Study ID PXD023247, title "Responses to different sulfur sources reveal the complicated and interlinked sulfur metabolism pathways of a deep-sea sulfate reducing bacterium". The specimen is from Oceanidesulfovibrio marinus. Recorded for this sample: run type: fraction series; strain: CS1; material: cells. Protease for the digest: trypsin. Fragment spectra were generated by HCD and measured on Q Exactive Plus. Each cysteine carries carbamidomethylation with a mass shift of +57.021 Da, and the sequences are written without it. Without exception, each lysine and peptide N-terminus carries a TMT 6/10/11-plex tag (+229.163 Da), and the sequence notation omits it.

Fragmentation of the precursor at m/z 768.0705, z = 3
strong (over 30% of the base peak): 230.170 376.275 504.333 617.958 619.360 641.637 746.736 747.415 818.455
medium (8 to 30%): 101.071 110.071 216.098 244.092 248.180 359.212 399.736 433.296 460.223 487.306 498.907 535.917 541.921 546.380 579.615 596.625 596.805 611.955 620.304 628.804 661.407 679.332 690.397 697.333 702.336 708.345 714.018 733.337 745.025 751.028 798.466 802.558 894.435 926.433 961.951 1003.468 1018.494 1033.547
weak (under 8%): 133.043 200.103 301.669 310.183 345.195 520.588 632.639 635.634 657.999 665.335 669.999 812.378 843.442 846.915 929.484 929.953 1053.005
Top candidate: ELADNACIAGM[+15.9949]LHDIGK - 0.99
Formula: C92[13C]8H166N24[15N]2O31S2; Calculated mass: 2301.1863 Da; Error: +1.5 ppm; Backbone bonds with an ion: 8 of 16; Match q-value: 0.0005; From protein: HDOD domain-containing protein (DQK91_15395, A0A6P1ZD48); Protein positions: 258-274; Protein's organism: Oceanidesulfovibrio marinus
Assignments: {"y1": 376.28, "precursor-CH4SO 3+": 746.74, "cleaved tag": 230.17, "y2": 433.30, "y4": 661.41, "Imm-H": 110.07, "y3": 546.38, "y5 2+": 399.74, "y5": 798.47, "b1": 359.21, "b7": 1003.47, "Imm-C(cam)": 133.04, "b6": 843.44}